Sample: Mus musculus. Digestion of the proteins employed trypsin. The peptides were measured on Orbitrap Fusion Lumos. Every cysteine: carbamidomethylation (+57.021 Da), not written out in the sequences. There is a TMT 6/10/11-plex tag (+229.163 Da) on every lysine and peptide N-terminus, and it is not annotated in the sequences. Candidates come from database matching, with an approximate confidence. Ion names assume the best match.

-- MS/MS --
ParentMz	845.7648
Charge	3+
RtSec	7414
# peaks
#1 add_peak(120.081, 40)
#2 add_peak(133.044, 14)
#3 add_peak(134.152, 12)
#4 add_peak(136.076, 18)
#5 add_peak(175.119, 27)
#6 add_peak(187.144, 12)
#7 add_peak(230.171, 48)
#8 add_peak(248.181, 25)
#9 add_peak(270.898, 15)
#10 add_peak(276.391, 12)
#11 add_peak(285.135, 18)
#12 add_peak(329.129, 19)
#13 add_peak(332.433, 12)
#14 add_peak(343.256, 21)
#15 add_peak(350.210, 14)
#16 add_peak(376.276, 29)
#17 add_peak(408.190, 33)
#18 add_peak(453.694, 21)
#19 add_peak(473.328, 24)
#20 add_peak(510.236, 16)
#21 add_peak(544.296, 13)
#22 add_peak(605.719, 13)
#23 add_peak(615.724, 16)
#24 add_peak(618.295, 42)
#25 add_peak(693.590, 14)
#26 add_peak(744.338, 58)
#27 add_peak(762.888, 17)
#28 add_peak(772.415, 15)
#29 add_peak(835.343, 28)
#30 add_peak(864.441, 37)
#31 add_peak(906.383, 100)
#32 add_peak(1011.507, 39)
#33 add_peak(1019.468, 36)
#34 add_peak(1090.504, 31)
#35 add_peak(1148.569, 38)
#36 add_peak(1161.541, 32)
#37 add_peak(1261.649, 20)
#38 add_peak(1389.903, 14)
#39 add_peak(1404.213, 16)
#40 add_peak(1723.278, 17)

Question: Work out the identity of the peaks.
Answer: b7 = 906.383; whole tag = 230.171; b4 = 618.295; Imm-F = 120.081; y8 = 1011.507; y9 = 1148.569; y7 = 864.441; b8 = 1019.468; b10 = 1161.541; b9 = 1090.504; b6 = 835.343; y1 = 175.119; y10 = 1261.649; int. CPA = 329.129; Imm-Y = 136.076; int. HF = 285.135; b13 2+ = 762.888; Imm-C(cam) = 133.044

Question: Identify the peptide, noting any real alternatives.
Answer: DGTDGCALAALIHFYCPAVVR, 99%

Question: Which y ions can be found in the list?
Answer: y1, y7, y8, y9 and y10.

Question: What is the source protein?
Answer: Calmodulin-regulated spectrin-associated protein 2 (Camsap2, Q8C1B1), residues 240 to 260.